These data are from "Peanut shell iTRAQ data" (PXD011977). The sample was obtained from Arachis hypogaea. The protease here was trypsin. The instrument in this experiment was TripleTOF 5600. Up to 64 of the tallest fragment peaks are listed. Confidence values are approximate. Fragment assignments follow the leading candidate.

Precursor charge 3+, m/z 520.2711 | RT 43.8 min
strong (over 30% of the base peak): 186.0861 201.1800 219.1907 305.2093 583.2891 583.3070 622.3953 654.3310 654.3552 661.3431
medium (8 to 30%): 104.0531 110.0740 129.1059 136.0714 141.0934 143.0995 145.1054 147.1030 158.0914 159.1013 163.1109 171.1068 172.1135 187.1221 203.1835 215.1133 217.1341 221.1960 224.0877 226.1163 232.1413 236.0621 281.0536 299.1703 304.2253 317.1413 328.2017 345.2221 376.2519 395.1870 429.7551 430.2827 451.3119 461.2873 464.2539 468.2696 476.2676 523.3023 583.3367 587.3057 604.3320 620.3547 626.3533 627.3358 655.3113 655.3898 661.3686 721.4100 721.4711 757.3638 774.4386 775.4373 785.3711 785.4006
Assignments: M immonium (104.05), y1-NH3 (158.09), y2-NH3 (215.11), y2 (232.14), int. LGQ (299.17), y3-NH3 (328.20), y3 (345.22), b1 (468.27), y4 (476.27), b2 (583.31), y5-NH3 (587.31), y5 (604.33), a3 (626.35), b3 (654.33), y6 (661.34), y7 (774.44), b4 (785.37)
Rank 1: (+304.21)-YDAMLGQMLGR - secure, 99%
PTMs: an iTRAQ 8-plex tag on the N-terminus; Elemental formula: C60[13C]7H111N18[15N]O19S2; Calculated monoisotopic mass: 1557.7950 Da; Matched intensity: 36%; Bond coverage: 9 of 10; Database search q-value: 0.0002